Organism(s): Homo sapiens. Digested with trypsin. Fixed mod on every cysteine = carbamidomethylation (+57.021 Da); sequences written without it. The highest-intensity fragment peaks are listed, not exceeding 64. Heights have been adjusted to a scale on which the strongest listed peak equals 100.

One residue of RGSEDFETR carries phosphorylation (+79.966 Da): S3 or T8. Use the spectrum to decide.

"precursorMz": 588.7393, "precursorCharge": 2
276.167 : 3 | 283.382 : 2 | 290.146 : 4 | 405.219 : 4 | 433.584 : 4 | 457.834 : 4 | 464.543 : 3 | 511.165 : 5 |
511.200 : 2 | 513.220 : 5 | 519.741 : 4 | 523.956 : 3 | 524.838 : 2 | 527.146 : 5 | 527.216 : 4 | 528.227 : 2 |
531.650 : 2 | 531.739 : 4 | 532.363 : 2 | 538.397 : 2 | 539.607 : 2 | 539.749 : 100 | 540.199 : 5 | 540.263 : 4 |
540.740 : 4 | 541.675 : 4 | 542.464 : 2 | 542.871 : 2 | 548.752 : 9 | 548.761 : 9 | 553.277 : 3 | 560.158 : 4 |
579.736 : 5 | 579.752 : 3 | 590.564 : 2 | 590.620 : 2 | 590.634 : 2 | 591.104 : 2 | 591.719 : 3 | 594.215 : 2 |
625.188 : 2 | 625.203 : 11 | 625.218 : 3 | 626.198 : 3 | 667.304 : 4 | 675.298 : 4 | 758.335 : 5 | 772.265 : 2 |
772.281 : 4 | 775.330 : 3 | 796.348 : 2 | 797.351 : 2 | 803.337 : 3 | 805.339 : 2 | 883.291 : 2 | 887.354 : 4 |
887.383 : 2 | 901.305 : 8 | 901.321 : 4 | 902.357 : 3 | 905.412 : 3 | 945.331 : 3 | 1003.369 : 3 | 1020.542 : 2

The site is S3: RGS(+79.97)EDFETR. The fragment evidence, b5 at 625.203, y5 at 667.304 and b7 at 901.305, agrees with S3 but not with T8.

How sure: very high
Marked peaks: y2 276.17, b5-H3PO4 527.22, p-H3PO4²⁺ 539.75, p-H2O²⁺ 579.74, b5 625.20, y5 667.30, b6 772.27, y6 796.35, b7-H3PO4 803.34, b7-H2O 883.29, b7 901.31, y7-H2O 945.33